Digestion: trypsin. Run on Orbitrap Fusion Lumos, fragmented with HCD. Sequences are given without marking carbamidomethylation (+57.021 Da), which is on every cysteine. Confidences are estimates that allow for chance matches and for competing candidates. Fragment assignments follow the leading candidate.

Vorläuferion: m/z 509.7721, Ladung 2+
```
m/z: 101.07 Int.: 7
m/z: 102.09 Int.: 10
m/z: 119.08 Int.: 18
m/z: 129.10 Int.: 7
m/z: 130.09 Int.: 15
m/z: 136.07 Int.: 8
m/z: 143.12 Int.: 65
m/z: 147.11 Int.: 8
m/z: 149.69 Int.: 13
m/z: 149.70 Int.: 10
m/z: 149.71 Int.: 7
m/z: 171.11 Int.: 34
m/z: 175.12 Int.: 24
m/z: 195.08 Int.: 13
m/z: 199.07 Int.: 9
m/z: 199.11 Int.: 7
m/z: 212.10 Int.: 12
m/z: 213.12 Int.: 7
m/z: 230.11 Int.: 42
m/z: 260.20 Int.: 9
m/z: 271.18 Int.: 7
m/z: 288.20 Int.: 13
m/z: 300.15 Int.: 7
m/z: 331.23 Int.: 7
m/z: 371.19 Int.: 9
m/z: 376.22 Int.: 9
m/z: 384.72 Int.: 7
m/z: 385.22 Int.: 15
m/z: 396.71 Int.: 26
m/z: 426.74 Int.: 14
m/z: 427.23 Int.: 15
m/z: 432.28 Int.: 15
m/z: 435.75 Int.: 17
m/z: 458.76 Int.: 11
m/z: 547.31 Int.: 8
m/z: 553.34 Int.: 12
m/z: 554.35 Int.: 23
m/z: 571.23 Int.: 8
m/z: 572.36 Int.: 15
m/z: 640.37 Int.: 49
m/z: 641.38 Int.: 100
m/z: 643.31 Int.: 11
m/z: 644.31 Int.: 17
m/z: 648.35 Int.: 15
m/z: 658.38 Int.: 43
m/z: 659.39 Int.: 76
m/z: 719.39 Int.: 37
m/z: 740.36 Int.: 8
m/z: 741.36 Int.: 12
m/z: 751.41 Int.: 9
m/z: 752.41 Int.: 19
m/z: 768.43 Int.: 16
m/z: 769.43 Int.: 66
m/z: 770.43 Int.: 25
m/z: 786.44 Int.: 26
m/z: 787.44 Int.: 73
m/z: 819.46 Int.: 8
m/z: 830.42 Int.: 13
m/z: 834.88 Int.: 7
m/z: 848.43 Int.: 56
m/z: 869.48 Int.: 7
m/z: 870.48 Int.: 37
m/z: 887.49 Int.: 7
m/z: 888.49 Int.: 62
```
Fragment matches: {"y1": 147.11, "y2": 260.20, "y3": 331.23, "y4": 432.28, "y5": 547.31, "y6": 648.35, "y7": 719.39, "y8": 848.43, "b2": 171.11, "b3": 300.15, "b4": 371.19, "y1-H2O": 129.10, "y1-NH3": 130.09, "y8-H2O": 830.42, "a2": 143.12}
Candidates, best first:
1) AVEATDTALK [very strong]
Mods: none; Matched intensity: 22%; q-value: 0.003; Neutral mass: 1017.530 Da; Specificity: one end was not made by the enzyme; Order not fixed by the main ion series: A1-V2